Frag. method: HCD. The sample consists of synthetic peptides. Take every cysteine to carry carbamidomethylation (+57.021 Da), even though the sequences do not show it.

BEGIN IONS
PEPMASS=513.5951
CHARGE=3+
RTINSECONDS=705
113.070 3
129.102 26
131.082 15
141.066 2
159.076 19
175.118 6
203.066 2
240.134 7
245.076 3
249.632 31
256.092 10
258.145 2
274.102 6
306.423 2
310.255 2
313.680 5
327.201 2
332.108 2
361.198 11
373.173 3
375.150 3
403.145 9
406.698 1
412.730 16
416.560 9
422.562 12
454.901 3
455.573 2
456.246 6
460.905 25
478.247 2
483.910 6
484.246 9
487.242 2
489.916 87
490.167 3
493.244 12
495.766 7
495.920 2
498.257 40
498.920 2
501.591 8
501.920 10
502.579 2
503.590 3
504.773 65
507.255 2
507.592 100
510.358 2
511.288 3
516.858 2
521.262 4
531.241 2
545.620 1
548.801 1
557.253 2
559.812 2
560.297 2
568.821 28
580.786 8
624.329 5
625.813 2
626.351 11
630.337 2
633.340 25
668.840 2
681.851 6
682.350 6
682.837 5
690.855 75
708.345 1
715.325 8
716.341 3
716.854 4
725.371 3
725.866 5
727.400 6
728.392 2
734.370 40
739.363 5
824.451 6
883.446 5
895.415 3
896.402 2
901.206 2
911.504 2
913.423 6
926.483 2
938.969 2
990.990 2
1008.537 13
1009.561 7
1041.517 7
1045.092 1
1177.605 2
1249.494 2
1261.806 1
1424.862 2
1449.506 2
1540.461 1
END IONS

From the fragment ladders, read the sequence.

The 3+ precursor ion, m/z 513.5951, has neutral mass 1537.763 Da.

y series | from C-terminus | start H2O + H+ (19.018):
y1 175.118: +156.100 = R
y2 361.198: +186.080 = W
y3 498.257: +137.059 = H
y4 626.351: +128.094 = K
y5 727.400: +101.049 = T
y6 824.451: +97.051 = P
y8 1008.537: +184.086 = possibly P + S (order not shown)
From the last y ion up to MH+: 530.23 = a gap that this step does not resolve

The b ladder begins at 1.007 (a proton) and is read from the N-terminus:
b2 159.076: +158.069 = possibly A + S, or G + T (order not shown)
b3 274.102: +115.026 = D
b4 403.145: +129.043 = E
b5 531.241: +128.096 = K
b7 715.325: +184.084 = possibly P + S (order not shown)
b9 913.423: +198.098 = possibly P + T (order not shown)
b10 1041.517: +128.094 = K
Step from the last b ion to MH+ less water: 479.24 = a gap that this step does not resolve

That gives [gap 158.069]DEK[gap 184.084]PTKHWR; these steps do not settle the rest.

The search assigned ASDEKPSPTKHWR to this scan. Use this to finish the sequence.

158.069 Da is AS, whose residues add up to 158.069.
184.084 Da is PS, whose residues add up to 184.085.
Peptide mass: 1537.764 Da (calculated).

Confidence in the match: 99%
Fragment ions:
m/z 507.592: precursor-H2O+++
m/z 489.916: y12+++
m/z 690.855: y11++
m/z 504.773: y8++
m/z 734.370: y12++
m/z 498.257: y3+
m/z 249.632: y3++
m/z 568.821: y9++
m/z 460.905: y11+++
m/z 633.340: y10++
m/z 159.076: b2+
m/z 412.730: y6++
m/z 131.082: a2+
m/z 1008.537: y8+
m/z 422.562: y10+++
m/z 626.351: y4+
m/z 361.198: y2+
m/z 256.092: b3-H2O+
m/z 403.145: b4+
m/z 580.786: b11-H2O++
m/z 715.325: b7+
m/z 240.134: int EK-H2O
m/z 1041.517: b10+
m/z 495.766: y8-H2O++
m/z 913.423: b9+
m/z 682.350: y11-H2O++ M+1
m/z 727.400: y5+
m/z 274.102: b3+
m/z 681.851: y11-H2O++
m/z 824.451: y6+
m/z 175.118: y1+
m/z 456.246: y7++
m/z 313.680: y4++
m/z 725.866: y12-H2O++ M+1
m/z 682.837: b12++
m/z 521.262: b10++
m/z 725.371: y12-H2O++
m/z 511.288: int PSPTK
m/z 245.076: int DE
m/z 895.415: b9-H2O+
m/z 373.173: int DEK
m/z 375.150: a4+
m/z 332.108: int SDE
m/z 258.145: int EK
m/z 327.201: int PTK
m/z 203.066: int SD
m/z 531.241: b5+
m/z 141.066: b2-H2O+
m/z 896.402: b9-NH3+
m/z 559.812: y9-H2O++